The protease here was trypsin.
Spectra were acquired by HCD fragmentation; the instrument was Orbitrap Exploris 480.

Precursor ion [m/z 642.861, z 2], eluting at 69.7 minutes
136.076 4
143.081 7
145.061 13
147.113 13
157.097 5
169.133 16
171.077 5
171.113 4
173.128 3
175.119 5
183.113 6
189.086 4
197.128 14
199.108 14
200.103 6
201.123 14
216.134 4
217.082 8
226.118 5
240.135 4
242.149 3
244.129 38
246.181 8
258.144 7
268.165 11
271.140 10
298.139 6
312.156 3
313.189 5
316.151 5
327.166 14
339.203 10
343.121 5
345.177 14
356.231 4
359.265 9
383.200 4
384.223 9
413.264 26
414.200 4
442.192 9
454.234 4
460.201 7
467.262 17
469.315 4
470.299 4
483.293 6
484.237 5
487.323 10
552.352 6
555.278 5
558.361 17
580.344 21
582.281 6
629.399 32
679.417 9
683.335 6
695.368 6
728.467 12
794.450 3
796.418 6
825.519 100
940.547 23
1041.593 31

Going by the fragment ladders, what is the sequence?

Since the precursor at m/z 642.861 has charge 2+, its neutral mass is 1283.707 Da.

y series, reading in from the C-terminus, initial value water plus a proton (19.018):
y1 147.113: +128.095 = K
y2 246.181: +99.068 = V
y3 359.265: +113.084 = L/I
y4 487.323: +128.058 = Q
y5 558.361: +71.038 = A
y6 629.399: +71.038 = A
y7 728.467: +99.068 = V
y8 825.519: +97.052 = P
y9 940.547: +115.028 = D
y10 1041.593: +101.046 = T
From the final y ion to the full peptide (MH+): 243.12 = tentatively D + K, or R + S, order unknown

Stepping through the b ions from the N-terminus, beginning from a proton (1.007):
b2 145.061: +144.054 = tentatively G + S, order unknown
b3 244.129: +99.068 = V
b4 345.177: +101.048 = T
b5 460.201: +115.024 = D

So far the sequence reads [144.054]VTDPVAAQLVK, with masses in place of the unread parts. Each L may be isoleucine.

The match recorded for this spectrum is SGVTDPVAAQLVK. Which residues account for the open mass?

The gap of 144.054 is SG, calculated 144.053.
Total: 1283.709 Da calculated, 1283.707 Da from the precursor.

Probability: 99%
What each peak is: 143.081 (internal-AA), 145.061 (b2), 147.113 (y1), 157.097 (internal-GV), 169.133 (internal-PV-CO), 171.113 (internal-VA), 173.128 (internal-VT-CO), 183.113 (internal-VT-H2O), 189.086 (internal-TD-CO), 197.128 (internal-PV), 200.103 (internal-AQ), 201.123 (internal-VT), 216.134 (a3), 217.082 (internal-TD), 226.118 (b3-H2O), 240.135 (internal-GVT-H2O), 242.149 (internal-QL), 244.129 (b3), 246.181 (y2), 258.144 (internal-GVT), 268.165 (internal-PVA), 271.140 (internal-AAQ), 298.139 (internal-VTD-H2O), 312.156 (internal-DPV), 313.189 (internal-AQL), 316.151 (internal-VTD), 327.166 (b4-H2O), 339.203 (internal-PVAA), 345.177 (b4), 359.265 (y3), 384.223 (internal-AAQL), 413.264 (y8++), 442.192 (b5-H2O), 460.201 (b5), 467.262 (internal-PVAAQ), 469.315 (y4-H2O), 470.299 (y4-NH3), 487.323 (y4), 558.361 (y5), 580.344 (internal-PVAAQL), 629.399 (y6), 728.467 (y7), 825.519 (y8), 940.547 (y9), 1041.593 (y10)